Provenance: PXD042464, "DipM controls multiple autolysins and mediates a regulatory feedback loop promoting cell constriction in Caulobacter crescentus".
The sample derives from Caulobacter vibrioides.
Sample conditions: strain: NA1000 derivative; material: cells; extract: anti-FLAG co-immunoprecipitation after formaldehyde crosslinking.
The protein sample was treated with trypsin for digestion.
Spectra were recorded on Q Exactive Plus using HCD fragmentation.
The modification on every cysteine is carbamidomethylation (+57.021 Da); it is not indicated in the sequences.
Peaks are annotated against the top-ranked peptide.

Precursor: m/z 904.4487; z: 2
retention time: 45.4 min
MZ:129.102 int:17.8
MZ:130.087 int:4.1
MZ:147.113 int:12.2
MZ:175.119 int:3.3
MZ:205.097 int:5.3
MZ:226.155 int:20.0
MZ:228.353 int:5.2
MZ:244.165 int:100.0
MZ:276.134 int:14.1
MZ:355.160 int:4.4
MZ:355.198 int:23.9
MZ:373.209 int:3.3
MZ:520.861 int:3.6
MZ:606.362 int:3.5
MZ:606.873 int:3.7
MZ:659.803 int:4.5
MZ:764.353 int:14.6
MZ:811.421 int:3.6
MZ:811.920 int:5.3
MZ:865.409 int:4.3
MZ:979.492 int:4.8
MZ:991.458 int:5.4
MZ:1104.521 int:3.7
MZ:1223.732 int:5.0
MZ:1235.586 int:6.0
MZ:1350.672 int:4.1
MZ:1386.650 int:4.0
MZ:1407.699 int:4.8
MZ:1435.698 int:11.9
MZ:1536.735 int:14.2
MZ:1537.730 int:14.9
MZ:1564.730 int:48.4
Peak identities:
y1-H2O	129.102
y1-NH3	130.087
y1	147.113
y2-H2O	226.155
y2	244.165
y3-H2O	355.198
y3	373.209
b12-H2O++	659.803
y14++	811.421
y14++ isotope	811.920
b9	991.458
b10	1104.521
b11	1235.586
y11	1350.672
a13	1407.699
b13	1435.698
a14	1536.735
a14 isotope	1537.730
b14	1564.730
Rank 1: ADVTAFDRDLMTVEPK (confidence 99%)
Chemical formula: C78H126N20O27S; Calculated mass: 1806.8822 Da; Precursor mass error: +0.4 ppm; Cleavages seen: 8 of 15; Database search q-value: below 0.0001; From protein: Metal-dependent hydrolase (CCNA_00695, A0A0H3C7L1); Protein positions: 509-524; Protein's organism: Caulobacter vibrioides; Precursor neutral mass: 1806.883 Da